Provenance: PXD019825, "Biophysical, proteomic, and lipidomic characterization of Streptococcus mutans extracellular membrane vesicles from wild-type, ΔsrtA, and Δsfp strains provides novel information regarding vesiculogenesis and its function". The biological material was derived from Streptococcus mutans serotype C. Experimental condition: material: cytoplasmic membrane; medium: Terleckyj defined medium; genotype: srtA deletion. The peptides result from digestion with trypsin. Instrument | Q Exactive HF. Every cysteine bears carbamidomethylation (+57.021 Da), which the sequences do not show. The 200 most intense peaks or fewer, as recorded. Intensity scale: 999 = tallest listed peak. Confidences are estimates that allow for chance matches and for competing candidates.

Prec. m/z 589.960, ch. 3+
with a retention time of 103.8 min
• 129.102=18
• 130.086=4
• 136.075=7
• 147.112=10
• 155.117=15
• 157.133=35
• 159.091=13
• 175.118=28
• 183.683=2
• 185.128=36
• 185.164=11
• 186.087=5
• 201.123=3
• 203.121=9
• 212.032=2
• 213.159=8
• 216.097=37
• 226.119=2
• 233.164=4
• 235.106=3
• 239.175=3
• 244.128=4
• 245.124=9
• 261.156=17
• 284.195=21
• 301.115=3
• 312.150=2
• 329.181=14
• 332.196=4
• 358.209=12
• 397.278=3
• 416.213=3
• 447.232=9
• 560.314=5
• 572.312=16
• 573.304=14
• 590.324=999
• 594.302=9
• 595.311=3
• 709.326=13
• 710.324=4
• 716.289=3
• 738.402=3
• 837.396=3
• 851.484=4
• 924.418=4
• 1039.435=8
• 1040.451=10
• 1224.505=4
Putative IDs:
1) ALVLFGQDSQDFWNK - 99%
Share of listed intensity explained: 19%
Backbone bonds with an ion: 12 of 14
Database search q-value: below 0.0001
From protein: Nitroreductase family protein (IGS65_006525, A0AAX1K0X5)
Location: 50-64
Species: Streptococcus mutans
Order not shown by the fragments: A1-L2, G6-Q7
Marked peaks: 147.112 y1, 261.156 y2, 447.232 y3, 594.302 y4, 709.326 y5, 837.396 y6, 924.418 y7, 1039.435 y8, 1224.505 y10, 185.128 b2, 284.195 b3, 397.278 b4, 129.102 y1-H2O, 130.086 y1-NH3, 244.128 y2-NH3, 157.133 a2, 185.164 internal-LV-CO, 186.087 internal-GQ, 213.159 internal-LV, 216.097 internal-SQ, 301.115 internal-GQD, 159.091 immonium W, 710.324 y5 isotope